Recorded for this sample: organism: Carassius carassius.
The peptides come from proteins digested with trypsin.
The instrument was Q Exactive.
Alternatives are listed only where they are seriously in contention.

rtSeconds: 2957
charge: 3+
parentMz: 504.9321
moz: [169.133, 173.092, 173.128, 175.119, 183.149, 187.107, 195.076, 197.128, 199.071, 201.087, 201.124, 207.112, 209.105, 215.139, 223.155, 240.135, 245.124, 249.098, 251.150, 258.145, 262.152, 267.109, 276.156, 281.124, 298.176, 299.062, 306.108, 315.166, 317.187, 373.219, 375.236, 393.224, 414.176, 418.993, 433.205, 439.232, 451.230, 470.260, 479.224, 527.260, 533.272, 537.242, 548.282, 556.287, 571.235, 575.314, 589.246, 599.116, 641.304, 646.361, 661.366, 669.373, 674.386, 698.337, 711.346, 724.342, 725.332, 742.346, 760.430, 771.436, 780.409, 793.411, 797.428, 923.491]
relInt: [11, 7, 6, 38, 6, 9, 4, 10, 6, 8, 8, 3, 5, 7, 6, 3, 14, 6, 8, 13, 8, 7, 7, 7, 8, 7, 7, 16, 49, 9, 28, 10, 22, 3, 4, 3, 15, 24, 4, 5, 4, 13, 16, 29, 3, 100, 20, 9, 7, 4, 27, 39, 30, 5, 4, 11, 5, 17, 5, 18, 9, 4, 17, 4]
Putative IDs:
- FEHLNTPVAEISR - 0.99
Mods: none
Chemical formula: C67H105N19O21
Monoisotopic mass: 1511.7732 Da
Explained intensity: 38%
Observed mass: 1511.774 Da
Explained peaks: y1+ at 175.119, y2+ at 262.152, y3+ at 375.236, y5+ at 575.314, y6+ at 674.386, y7+ at 771.436, b3+ at 414.176, b4+ at 527.260, b5+ at 641.304, b6+ at 742.346, y2-NH3+ at 245.124, b6-H2O+ at 724.342, b6-NH3+ at 725.332, TPV internal at 298.176